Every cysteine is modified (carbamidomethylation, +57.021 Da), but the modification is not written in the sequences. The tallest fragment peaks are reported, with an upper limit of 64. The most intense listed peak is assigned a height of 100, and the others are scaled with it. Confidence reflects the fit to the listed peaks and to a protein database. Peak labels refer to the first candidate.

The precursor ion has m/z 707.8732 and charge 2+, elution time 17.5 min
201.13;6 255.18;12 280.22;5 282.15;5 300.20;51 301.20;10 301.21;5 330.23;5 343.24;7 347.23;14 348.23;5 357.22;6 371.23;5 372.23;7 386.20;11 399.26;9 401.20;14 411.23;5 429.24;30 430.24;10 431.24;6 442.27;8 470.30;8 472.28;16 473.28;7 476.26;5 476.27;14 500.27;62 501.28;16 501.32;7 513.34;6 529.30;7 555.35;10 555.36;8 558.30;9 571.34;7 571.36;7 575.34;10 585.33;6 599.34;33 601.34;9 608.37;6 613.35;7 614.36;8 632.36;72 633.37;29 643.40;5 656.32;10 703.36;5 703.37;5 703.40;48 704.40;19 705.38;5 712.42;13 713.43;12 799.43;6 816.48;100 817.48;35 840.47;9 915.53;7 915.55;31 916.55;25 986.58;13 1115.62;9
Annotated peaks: b2 201.13, b3-18 282.15, b3 300.20, y3-17 330.23, y7-18^2 343.24, y3 347.23, a4 401.20, b4-18 411.23, b4 429.24, b4 M+1 430.24, a5 472.28, y4 476.27, b5 500.27, b5 M+1 501.28, y5-17 or y11^2 558.30, a6 571.34, y5 575.34, b6 599.34, y6-18 614.36, y6 632.36, y6 M+1 633.37, y7 703.40, y7 M+1 704.40, b7 712.42, y8-17 799.43, y8 816.48, y8 M+1 817.48, b9 840.47, y9 915.55, y10 986.58, y11 1115.62
ID: AEVEAVLAGVEAEK
Estimated confidence: firm
Molecular formula: C61H103N15O23
Calculated monoisotopic mass: 1413.7351 Da
Intensity explained: 73%
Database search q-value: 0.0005
Observed mass: 1413.732 Da
Stretches of unproven order: A1-E2, A12-K14

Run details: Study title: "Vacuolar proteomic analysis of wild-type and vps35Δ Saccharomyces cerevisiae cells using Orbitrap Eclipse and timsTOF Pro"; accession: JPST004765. Material from Saccharomyces cerevisiae was analysed. The sample: strain: BY4741; material: isolated vacuoles; genotype: vps35 deletion; time: stationary phase. Digested with trypsin. Fragment masses are of low resolution, good to about 0.5 m/z.